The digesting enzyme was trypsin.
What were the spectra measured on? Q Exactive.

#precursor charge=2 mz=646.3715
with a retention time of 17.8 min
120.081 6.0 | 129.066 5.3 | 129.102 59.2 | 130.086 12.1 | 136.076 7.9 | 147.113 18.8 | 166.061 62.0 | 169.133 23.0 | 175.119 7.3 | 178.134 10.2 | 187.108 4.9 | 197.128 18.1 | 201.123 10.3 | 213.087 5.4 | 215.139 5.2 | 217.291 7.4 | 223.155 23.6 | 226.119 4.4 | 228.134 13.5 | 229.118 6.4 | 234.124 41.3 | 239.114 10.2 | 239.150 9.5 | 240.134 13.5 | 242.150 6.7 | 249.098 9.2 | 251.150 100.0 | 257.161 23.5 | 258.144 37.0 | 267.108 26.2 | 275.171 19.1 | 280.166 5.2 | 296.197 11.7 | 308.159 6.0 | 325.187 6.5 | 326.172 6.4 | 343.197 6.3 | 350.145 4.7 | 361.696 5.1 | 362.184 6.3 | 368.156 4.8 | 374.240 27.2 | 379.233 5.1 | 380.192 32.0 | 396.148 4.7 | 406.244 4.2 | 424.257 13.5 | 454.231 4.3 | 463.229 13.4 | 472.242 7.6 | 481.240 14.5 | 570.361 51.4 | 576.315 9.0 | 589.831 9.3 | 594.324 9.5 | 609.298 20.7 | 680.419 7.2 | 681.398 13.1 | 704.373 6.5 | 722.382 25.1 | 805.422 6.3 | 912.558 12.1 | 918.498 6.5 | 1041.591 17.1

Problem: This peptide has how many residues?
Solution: Peptide length = 11 residues.

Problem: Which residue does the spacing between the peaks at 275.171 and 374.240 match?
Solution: The spacing of 99.069 matches valine (V), whose residue mass is 99.068.

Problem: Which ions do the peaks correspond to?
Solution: y1 +K at 147.11, y2 +Q at 275.17, y3 +V at 374.24, y5 +PV at 570.36, y8 +TIQ at 912.56, y9 +E at 1041.59, y10(2+) +H at 589.83, b2 +IH at 251.15, b3 +E at 380.19, b4 +T at 481.24, b5 +I at 594.32, b6 +Q at 722.38, b6(2+) at 361.70, b8 +PV at 918.50, y1-H2O at 129.10, y1-NH3 at 130.09, y2-H2O at 257.16, y2-NH3 at 258.14, y6-NH3 at 681.40, b3-H2O at 362.18, b4-H2O at 463.23, b5-H2O at 576.32, b6-H2O at 704.37, a2 at 223.16, int PV-CO at 169.13, int PV at 197.13, int TI at 215.14, int QP at 226.12, int VQ at 228.13, int HE-CO at 239.11, int IQ at 242.15, int HE-H2O at 249.10, int HE at 267.11, int PVV at 296.20, int QPV at 325.19, int TIQ at 343.20, int HET-H2O at 350.15, int HET at 368.16, int QPVV at 424.26, int ETIQ at 472.24

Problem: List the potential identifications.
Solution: IHETIQPVVQK (99%)